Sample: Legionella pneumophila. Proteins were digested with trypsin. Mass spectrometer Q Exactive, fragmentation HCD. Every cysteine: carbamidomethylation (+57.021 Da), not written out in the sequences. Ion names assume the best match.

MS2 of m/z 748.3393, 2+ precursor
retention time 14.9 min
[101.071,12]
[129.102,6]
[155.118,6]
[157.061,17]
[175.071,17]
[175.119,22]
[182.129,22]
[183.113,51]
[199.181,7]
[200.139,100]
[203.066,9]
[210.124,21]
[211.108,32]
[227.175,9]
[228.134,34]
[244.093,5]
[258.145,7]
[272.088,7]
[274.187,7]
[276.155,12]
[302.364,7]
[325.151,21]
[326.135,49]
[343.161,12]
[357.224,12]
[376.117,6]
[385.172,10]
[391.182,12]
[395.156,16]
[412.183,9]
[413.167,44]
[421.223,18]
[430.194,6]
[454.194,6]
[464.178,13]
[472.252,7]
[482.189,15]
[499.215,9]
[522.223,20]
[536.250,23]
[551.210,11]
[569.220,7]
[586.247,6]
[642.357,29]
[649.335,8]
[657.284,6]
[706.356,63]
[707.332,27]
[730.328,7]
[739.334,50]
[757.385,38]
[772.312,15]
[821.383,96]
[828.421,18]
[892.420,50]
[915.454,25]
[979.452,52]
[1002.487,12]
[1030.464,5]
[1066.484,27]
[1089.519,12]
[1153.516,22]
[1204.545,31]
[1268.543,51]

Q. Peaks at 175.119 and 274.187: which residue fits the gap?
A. The gap amounts to 99.068; the matching residue is valine (V) at residue mass 99.068.

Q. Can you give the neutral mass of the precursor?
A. The neutral mass is 1494.664 Da, from (m/z − 1.00728) × 2.

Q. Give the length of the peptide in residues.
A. 14 residues.

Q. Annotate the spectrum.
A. 101.071 is a1, 157.061 is int SS-H2O, 175.071 is int SS, 175.119 is y1, 200.139 is a2, 203.066 is int DS, 210.124 is b2-H2O, 211.108 is b2-NH3, 228.134 is b2, 244.093 is int AN(+0.98)G, 274.187 is y2, 325.151 is b3-H2O, 326.135 is b3-NH3, 343.161 is b3, 357.224 is y3-CH4SO, 412.183 is b4-H2O, 413.167 is b4-NH3, 421.223 is y3, 430.194 is b4, 472.252 is y4-CH4SO, 499.215 is b5-H2O, 536.250 is y4, 586.247 is b6-H2O, 642.357 is y6-CH4SO, 649.335 is y5, 657.284 is b7-H2O, 706.356 is y6, 739.334 is precursor-H2O^2+, 757.385 is y7-CH4SO, 772.312 is b8-H2O, 821.383 is y7, 828.421 is y8-CH4SO, 892.420 is y8, 915.454 is y9-CH4SO, 979.452 is y9, 1002.487 is y10-CH4SO, 1066.484 is y10, 1089.519 is y11-CH4SO, 1153.516 is y11, 1204.545 is y12-CH4SO, 1268.543 is y12

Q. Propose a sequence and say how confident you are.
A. QVDSSSAN(+0.98)GIDM(+15.99)VR
Match confidence: secure